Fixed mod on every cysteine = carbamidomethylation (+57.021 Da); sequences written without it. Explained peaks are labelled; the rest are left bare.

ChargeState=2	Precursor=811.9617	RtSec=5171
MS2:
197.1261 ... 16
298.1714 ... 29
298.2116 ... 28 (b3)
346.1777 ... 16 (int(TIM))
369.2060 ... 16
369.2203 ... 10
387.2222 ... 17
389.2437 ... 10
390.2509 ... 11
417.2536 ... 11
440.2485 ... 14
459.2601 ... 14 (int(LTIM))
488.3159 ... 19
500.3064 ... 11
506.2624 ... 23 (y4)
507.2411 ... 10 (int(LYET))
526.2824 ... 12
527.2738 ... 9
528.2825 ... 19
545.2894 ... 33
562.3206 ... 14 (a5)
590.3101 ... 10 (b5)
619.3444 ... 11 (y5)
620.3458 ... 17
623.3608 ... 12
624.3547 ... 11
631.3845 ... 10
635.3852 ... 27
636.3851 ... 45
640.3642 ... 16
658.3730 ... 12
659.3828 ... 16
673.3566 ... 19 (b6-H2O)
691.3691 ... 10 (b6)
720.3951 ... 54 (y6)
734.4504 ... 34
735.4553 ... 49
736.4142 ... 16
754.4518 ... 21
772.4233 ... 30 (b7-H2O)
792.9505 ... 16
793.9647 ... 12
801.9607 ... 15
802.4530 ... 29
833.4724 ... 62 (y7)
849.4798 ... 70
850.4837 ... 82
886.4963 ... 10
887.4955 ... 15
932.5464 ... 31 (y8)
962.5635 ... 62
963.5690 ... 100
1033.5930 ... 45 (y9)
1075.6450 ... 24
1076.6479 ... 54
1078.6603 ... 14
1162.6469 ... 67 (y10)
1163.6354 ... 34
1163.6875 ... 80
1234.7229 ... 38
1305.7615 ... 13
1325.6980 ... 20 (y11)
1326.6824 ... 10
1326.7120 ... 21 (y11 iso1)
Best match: AILYETVLTIMDIK
Assignment confidence: 99%
Mods: none | Theoretical neutral mass: 1621.9001 Da | Matched intensity: 29% | Taxon: Homo sapiens | Specificity: one end was not made by the enzyme | Stretches of unproven order: A1-L3, M11-K14

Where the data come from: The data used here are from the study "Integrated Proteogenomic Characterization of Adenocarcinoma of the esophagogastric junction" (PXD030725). The biological material was derived from Homo sapiens. The peptides result from digestion with trypsin. Mass spectrometer: autoflex.